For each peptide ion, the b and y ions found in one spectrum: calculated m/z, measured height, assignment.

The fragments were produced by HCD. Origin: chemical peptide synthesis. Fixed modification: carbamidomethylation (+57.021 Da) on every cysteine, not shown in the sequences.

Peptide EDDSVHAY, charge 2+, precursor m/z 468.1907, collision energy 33
182.081 380 "y1+"
245.077 50 "b2+"
253.118 150 "y2+"
288.642 20 "y5++"
342.135 30 "b6++"
390.177 1000 "y3+"
489.246 310 "y4+"
576.278 410 "y5+"
691.305 310 "y6+"
806.332 100 "y7+"

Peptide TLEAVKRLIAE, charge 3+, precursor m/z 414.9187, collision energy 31
148.060 400 "y1+"
215.139 400 "b2+"
219.098 270 "y2+"
332.182 20 "y3+"
344.182 30 "b3+"
365.235 40 "y6++"
399.745 20 "b7++"
414.769 140 "y7++"
415.219 210 "b4+"
450.287 400 "y8++"
456.287 10 "b8++"
512.829 20 "b9++"
514.809 1000 "y9++"
571.351 480 "y10++"
601.367 140 "y5+"
729.462 280 "y6+"
828.530 140 "y7+"
899.567 130 "y8+"
1028.610 20 "y9+"

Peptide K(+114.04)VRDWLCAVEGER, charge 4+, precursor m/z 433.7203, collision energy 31
175.119 150 "y1+"
295.151 20 "y5++"
304.162 20 "y2+"
342.214 10 "b2+"
361.183 440 "y3+"
400.214 90 "b5++"
456.756 250 "b6++"
490.226 1000 "y4+"
536.771 190 "b7++"
572.290 100 "b8++"
589.294 240 "y5+"
613.342 30 "b4+"
660.331 130 "y6+"
799.421 130 "b5+"
820.362 30 "y7+"
912.505 170 "b6+"
1072.536 10 "b7+"
1143.573 30 "b8+"

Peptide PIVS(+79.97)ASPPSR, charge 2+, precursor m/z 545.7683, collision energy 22
175.119 60 "y1+"
211.144 630 "b2+"
262.151 40 "y2+"
310.213 220 "b3+"
359.204 80 "y3+"
440.700 190 "y8++"
456.257 1000 "y4+"
543.289 480 "y5+"
548.248 140 "b5+"
614.326 260 "y6+"
635.280 350 "b6+"
781.324 320 "y7+"
880.392 470 "y8+"

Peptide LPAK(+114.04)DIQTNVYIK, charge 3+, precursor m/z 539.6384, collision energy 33
147.113 360 "y1+"
211.144 110 "b2+"
260.197 270 "y2+"
282.181 40 "b3+"
320.177 130 "b5++"
369.213 20 "y6++"
376.719 40 "b6++"
423.260 490 "y3+"
522.329 210 "y4+"
524.319 30 "b4+"
636.372 350 "y5+"
639.346 470 "b5+"
668.367 70 "y10++"
703.886 50 "y11++"
737.419 1000 "y6+"
752.430 510 "b6+"
865.478 270 "y7+"
880.489 90 "b7+"
978.562 70 "y8+"
1093.589 190 "y9+"

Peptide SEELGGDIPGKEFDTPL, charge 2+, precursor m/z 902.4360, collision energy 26
217.082 120 "b2+"
229.155 1000 "y2+"
330.202 90 "y3+"
346.124 230 "b3+"
459.209 110 "b4+"
516.230 40 "b5+"
592.298 20 "y5+"
688.278 240 "b7+"
729.877 20 "y14++"
737.838 20 "b14++"
788.362 90 "b15++"
801.362 290 "b8+"
836.889 30 "b16++"
906.457 50 "y8+"
1003.509 870 "y9+"
1116.594 70 "y10+"
1212.574 40 "b12+"
1231.620 40 "y11+"
1288.642 90 "y12+"
1345.663 190 "y13+"
1359.643 50 "b13+"
1458.747 30 "y14+"
1474.670 70 "b14+"
1575.717 270 "b15+"

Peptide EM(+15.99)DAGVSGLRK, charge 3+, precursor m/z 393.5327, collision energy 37
147.113 50 "y1+"
208.653 20 "y3++"
237.163 100 "y4++"
277.085 30 "b2+"
280.679 260 "y5++"
303.214 90 "y2+"
330.214 30 "y6++"
358.724 70 "y7++"
392.112 10 "b3+"
394.243 30 "y8++"
416.298 100 "y3+"
451.756 10 "y9++"
473.319 430 "y4+"
520.171 30 "b5+"
560.352 1000 "y5+"
659.420 60 "y6+"
716.441 160 "y7+"
787.478 20 "y8+"

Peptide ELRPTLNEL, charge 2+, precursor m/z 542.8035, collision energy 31
132.102 320 "y1+"
243.134 600 "b2+"
399.235 300 "b3+"
412.735 50 "b7++"
477.256 150 "b8++"
597.336 280 "b5+"
710.420 480 "b6+"
824.462 1000 "b7+"
842.473 70 "y7+"
953.505 550 "b8+"

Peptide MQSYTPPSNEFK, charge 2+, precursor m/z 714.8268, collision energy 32
147.113 20 "y1+"
260.106 370 "b2+"
294.181 50 "y2+"
347.138 150 "b3+"
409.706 40 "y7++"
537.267 30 "y4+"
611.249 20 "b5+"
624.299 30 "y5+"
721.352 160 "y6+"
818.404 1000 "y7+"
919.452 190 "y8+"
1082.515 60 "y9+"
1169.547 220 "y10+"

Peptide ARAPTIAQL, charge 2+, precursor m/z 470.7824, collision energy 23
132.102 170 "y1+"
228.146 20 "b2+"
260.160 230 "y2+"
299.183 20 "b3+"
305.687 70 "b6++"
331.198 90 "y3+"
341.206 530 "b7++"
396.235 60 "b4+"
405.235 280 "b8++"
497.283 150 "b5+"
610.367 1000 "b6+"
681.404 920 "b7+"
713.419 20 "y7+"
809.463 430 "b8+"

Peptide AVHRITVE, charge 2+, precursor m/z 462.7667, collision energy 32
148.060 370 "y1+"
171.113 110 "b2+"
232.640 80 "b4++"
247.129 140 "y2+"
289.182 110 "b5++"
308.172 70 "b3+"
339.706 340 "b6++"
348.177 10 "y3+"
377.714 670 "y6++"
389.240 70 "b7++"
427.248 100 "y7++"
464.273 190 "b4+"
577.357 80 "b5+"
617.362 310 "y5+"
678.405 310 "b6+"
754.421 1000 "y6+"
777.473 90 "b7+"
853.489 40 "y7+"

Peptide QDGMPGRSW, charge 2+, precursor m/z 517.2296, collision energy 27
205.097 30 "y1+"
244.093 90 "b2+"
292.129 20 "y2+"
301.114 140 "b3+"
301.656 280 "y5++"
415.185 30 "b8++"
432.155 50 "b4+"
505.252 60 "y4+"
602.305 1000 "y5+"
733.345 30 "y6+"
790.366 150 "y7+"
905.393 50 "y8+"

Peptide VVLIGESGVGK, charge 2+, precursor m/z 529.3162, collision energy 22
199.144 800 "b2+"
204.134 60 "y2+"
312.228 530 "b3+"
360.224 20 "y4+"
373.706 10 "y8++"
425.312 170 "b4+"
430.248 400 "y9++"
447.256 40 "y5+"
479.782 40 "y10++"
482.334 20 "b5+"
576.299 60 "y6+"
611.376 10 "b6+"
633.320 860 "y7+"
746.404 530 "y8+"
854.498 20 "b9+"
859.488 1000 "y9+"
958.557 40 "y10+"